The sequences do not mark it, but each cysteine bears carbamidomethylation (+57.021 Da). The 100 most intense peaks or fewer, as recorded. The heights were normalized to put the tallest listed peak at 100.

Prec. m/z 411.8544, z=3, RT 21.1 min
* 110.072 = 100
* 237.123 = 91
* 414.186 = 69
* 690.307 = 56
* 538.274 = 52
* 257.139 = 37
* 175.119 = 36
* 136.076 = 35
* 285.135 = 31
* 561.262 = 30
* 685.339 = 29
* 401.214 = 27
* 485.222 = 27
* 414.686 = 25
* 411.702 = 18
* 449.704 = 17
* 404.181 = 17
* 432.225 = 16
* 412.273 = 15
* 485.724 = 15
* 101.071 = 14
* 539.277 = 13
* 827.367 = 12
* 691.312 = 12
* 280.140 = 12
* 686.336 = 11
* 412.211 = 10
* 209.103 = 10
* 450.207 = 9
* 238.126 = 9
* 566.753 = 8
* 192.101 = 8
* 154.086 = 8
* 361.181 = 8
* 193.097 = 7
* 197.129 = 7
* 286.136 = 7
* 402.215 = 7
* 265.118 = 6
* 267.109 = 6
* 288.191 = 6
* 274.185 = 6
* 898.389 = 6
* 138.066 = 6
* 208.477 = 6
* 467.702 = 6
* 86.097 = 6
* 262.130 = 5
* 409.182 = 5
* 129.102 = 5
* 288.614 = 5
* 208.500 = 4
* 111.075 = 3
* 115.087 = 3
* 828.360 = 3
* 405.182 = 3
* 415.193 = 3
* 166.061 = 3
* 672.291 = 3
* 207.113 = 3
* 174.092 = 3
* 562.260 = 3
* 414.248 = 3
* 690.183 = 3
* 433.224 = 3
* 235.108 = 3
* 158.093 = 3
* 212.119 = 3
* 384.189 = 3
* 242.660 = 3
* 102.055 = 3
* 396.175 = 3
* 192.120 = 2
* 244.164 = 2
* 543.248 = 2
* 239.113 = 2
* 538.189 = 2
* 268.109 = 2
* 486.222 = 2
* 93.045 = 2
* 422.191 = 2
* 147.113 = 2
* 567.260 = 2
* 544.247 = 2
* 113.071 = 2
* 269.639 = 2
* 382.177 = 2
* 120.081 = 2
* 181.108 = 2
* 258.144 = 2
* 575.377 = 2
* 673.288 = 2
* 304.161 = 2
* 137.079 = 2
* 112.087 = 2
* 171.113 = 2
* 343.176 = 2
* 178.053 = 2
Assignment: TYAAHEEAGER [99%]
Calculated mass: 1232.5422 Da | Backbone bonds with an ion: 10 of 10 | Precursor neutral mass: 1232.541 Da | Order taken from the database: none
Assignments: 110.072 = imm. H | 237.123 = a2 | 414.186 = y7++ | 690.307 = y6 | 175.119 = y1 | 136.076 = imm. Y | 561.262 = y5 | 485.222 = y9++ | 414.686 = y7++ isotope | 449.704 = y8++ | 432.225 = y4 | 485.724 = y9++ isotope | 827.367 = y7 | 691.312 = y6 isotope | 280.140 = internal AAH | 209.103 = internal AH | 450.207 = y8++ isotope | 238.126 = a2 isotope | 566.753 = y10++ | 361.181 = y3 | 265.118 = b2 | 267.109 = internal HE | 409.182 = internal AAHE | 111.075 = imm. H isotope | 672.291 = y6-H2O | 207.113 = internal YA-CO | 235.108 = internal YA | 158.093 = y1-NH3 | 102.055 = imm. E | 543.248 = y5-H2O | 239.113 = internal HE-CO | 268.109 = internal HE isotope | 486.222 = y9++ 2nd isotope | 181.108 = internal AH-CO | 673.288 = y6-H2O isotope | 304.161 = y2 | 137.079 = imm. Y isotope | 112.087 = imm. R-NH3 | 343.176 = y3-H2O

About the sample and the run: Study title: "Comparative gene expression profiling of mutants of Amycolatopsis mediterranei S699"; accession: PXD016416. Source species: Amycolatopsis mediterranei S699. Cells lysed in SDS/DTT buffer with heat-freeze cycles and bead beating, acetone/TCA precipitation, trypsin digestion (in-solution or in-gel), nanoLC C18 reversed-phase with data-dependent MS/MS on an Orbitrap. Conditions of this sample: material: cells. Digested with trypsin. The spectra were recorded on Q Exactive.